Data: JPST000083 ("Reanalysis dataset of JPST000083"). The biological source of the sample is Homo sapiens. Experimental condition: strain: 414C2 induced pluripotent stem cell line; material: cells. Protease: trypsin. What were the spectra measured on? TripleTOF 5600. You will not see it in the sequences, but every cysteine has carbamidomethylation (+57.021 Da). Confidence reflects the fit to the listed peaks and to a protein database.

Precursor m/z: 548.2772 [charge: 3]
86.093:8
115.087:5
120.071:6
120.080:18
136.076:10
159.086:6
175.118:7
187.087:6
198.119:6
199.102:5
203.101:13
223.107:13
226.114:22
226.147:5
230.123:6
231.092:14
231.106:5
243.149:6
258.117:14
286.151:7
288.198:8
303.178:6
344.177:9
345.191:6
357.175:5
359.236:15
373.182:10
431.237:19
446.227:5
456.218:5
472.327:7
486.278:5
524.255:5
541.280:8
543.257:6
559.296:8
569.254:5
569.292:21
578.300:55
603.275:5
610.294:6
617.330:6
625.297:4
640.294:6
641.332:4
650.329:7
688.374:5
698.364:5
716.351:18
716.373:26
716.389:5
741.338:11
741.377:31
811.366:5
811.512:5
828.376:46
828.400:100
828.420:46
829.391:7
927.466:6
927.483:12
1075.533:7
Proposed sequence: TELPQFVSYFQQR 0.99
Calculated mass: 1641.8151 Da; From protein: Tubulin--tyrosine ligase-like protein 12 (TTLL12, Q14166); Residues whose order the peaks leave open: T1-L3, P4-Q5
Peak annotations: 828.400: y6+, 578.300: y4+, 741.377: y5+, 569.292: b5+, 431.237: y3+, 120.080: Imm-F, 716.351: b6+, 203.101: a2+, 136.076: Imm-Y, 344.177: b3+, 175.118: y1+, 286.151: y2-NH3+, 650.329: y10++, 303.178: y2+, 927.466: y7+, 811.366: y6-NH3+, 698.364: b6-H2O+, 641.332: y10-H2O++